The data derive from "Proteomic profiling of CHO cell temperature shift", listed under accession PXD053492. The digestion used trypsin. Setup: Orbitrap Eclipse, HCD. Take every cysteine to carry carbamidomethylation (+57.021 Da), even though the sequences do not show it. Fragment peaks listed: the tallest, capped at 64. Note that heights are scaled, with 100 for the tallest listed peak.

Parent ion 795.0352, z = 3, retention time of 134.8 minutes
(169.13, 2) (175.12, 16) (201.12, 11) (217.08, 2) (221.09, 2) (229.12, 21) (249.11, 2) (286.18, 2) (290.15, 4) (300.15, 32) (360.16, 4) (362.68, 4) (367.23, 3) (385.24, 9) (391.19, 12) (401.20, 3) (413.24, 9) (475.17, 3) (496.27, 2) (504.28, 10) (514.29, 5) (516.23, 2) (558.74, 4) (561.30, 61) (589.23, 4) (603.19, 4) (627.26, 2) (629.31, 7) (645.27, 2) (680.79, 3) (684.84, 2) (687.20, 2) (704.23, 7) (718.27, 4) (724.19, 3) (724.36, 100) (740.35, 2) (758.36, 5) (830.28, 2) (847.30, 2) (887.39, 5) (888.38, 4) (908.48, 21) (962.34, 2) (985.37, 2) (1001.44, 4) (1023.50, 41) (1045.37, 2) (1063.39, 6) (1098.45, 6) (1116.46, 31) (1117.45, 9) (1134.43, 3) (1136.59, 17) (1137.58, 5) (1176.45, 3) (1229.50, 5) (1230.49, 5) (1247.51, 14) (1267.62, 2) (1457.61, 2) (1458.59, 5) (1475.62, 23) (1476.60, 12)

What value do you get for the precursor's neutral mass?
Subtract 1.00728 from the m/z and multiply the result by 3: 2382.084 Da.

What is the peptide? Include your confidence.
1. LDAITDEENDMLDLAYGLTDR: 0.99

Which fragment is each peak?
y1 at 175.12, a2 at 201.12, TD internal at 217.08, YG internal at 221.09, b2 at 229.12, AIT internal at 286.18, y2 at 290.15, b3 at 300.15, DML internal at 360.16, y6 2+ at 362.68, a4 at 385.24, y3 at 391.19, DAIT internal at 401.20, b4 at 413.24, b5-H2O at 496.27, y4 at 504.28, b5 at 514.29, y5 at 561.30, b6 at 629.31, y6 at 724.36, b7-H2O at 740.35, b7 at 758.36, b8 at 887.39, y8 at 908.48, b9 at 1001.44, y9 at 1023.50, b10-H2O at 1098.45, b10 at 1116.46, y10 at 1136.59, b11-H2O at 1229.50, b11-NH3 at 1230.49, b11 at 1247.51, y11 at 1267.62, b13-H2O at 1457.61, b13-NH3 at 1458.59, b13 at 1475.62

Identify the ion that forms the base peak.
The ion y6 accounts for m/z 724.36: the last 6 residues (YGLTDR), charge 1+.

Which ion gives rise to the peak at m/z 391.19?
The ion y3 gives the peak at m/z 391.19; it corresponds to the last 3 residues (TDR), charge 1+.

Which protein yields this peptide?
Adrenal ferredoxin (Fdx1, A0A8C2MP60), residues 131 to 151; the same sequence is also encoded elsewhere (other genes: 2).

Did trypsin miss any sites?
Count: 0.